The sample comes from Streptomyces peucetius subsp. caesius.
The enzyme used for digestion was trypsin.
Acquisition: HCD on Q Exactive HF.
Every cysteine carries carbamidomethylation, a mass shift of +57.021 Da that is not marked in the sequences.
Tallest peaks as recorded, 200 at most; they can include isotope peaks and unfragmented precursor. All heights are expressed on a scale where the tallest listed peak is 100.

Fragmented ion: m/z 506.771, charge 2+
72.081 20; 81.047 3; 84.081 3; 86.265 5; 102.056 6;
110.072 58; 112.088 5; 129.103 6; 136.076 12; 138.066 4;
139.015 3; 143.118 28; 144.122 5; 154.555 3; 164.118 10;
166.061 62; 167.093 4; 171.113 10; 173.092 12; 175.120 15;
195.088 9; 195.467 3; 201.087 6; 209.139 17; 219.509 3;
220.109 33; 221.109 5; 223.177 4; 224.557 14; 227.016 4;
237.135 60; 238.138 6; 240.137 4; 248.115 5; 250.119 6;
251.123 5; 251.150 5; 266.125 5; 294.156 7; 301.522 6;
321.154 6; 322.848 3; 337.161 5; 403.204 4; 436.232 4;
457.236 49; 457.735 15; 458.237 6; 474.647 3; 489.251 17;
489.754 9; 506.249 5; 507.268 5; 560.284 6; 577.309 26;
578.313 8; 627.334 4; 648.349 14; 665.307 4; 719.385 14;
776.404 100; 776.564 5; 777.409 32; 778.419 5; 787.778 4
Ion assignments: y8 776.404; b2 237.135; H immonium 110.072; y9^2+ 457.236; y8 iso1 777.409; y5 577.309; V immonium 72.081; a2 209.139; y9^2+ iso1 457.735; y1 175.120; y7 719.385; y6 648.349; Y immonium 136.076; HG internal 195.088; y5 iso1 578.313; b3 294.156; y9^2+ iso2 458.237; b2 iso1 238.138; y5-NH3 560.284; y2-NH3 321.154; R-NH3 immonium 112.088; HGA internal 266.125; HGAA internal 337.161; y8 iso2 778.419; b5 436.232; HG-CO internal 167.093
Best candidate: VHGAAPAAYR
P(correct): 99%
Modifications: none
Chemical formula: C45H69N15O12
Calculated monoisotopic mass: 1011.5250 Da
Explained intensity: 61%
Backbone bonds with an ion: 6 of 9
Neutral mass: 1011.527 Da
Residues whose order the peaks leave open: P6-Y9